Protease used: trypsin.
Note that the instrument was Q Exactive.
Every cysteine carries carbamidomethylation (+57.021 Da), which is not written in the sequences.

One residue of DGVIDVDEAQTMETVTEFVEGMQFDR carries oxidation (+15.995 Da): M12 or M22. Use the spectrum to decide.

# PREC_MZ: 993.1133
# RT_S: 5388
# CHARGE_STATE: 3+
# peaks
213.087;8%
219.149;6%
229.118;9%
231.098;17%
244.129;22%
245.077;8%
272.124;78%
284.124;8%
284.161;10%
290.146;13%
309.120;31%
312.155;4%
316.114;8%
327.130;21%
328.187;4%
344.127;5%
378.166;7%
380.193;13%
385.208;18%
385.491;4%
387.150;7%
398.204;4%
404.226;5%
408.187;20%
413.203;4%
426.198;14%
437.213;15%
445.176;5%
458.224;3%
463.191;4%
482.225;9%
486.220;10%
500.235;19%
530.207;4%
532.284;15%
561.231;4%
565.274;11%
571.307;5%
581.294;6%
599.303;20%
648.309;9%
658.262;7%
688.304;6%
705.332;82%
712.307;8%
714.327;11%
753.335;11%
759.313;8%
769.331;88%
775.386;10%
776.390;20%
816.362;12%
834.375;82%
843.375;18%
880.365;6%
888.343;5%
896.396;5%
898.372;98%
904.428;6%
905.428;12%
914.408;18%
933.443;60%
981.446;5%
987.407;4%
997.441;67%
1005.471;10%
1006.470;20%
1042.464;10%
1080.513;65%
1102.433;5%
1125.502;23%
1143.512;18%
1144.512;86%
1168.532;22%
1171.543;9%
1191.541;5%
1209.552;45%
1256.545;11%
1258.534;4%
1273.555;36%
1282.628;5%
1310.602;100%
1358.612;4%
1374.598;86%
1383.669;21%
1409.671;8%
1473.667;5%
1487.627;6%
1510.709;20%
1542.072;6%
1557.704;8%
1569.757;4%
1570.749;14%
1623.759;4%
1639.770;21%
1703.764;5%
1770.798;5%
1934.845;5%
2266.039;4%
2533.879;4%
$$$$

A modification at M22 accounts for y6+ at 769.331, y7+ at 898.372 and y9+ at 1144.512, whereas one at M12 does not. The modified site is M22, giving DGVIDVDEAQTMETVTEFVEGM(ox)QFDR.

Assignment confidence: 0.99
Annotation:
m/z 213.087: internal-ET-H2O
m/z 229.118: internal-ID
m/z 231.098: internal-ET
m/z 244.129: a3+
m/z 245.077: internal-DE
m/z 272.124: b3+
m/z 290.146: y2+
m/z 316.114: internal-DEA
m/z 328.187: internal-VID
m/z 378.166: internal-TEF
m/z 385.208: b4+
m/z 437.213: y3+
m/z 482.225: b5-H2O+
m/z 500.235: b5+
m/z 565.274: y4+
m/z 571.307: a6+
m/z 581.294: b6-H2O+
m/z 599.303: b6+
m/z 648.309: y5-CH4SO+
m/z 705.332: y6-CH4SO+
m/z 712.307: y5+
m/z 714.327: b7+
m/z 769.331: y6+
m/z 834.375: y7-CH4SO+
m/z 843.375: b8+
m/z 880.365: y7-H2O+
m/z 896.396: b9-H2O+
m/z 898.372: y7+
m/z 914.408: b9+
m/z 933.443: y8-CH4SO+
m/z 997.441: y8+
m/z 1042.464: b10+
m/z 1080.513: y9-CH4SO+
m/z 1125.502: b11-H2O+
m/z 1143.512: b11+
m/z 1144.512: y9+
m/z 1209.552: y10-CH4SO+
m/z 1256.545: b12-H2O+
m/z 1273.555: y10+
m/z 1310.602: y11-CH4SO+
m/z 1374.598: y11+
m/z 1409.671: y12-CH4SO+
m/z 1473.667: y12+
m/z 1487.627: b14-NH3+
m/z 1510.709: y13-CH4SO+
m/z 1557.704: y13-NH3+
m/z 1639.770: y14-CH4SO+
m/z 1703.764: y14+
m/z 1770.798: y15-CH4SO+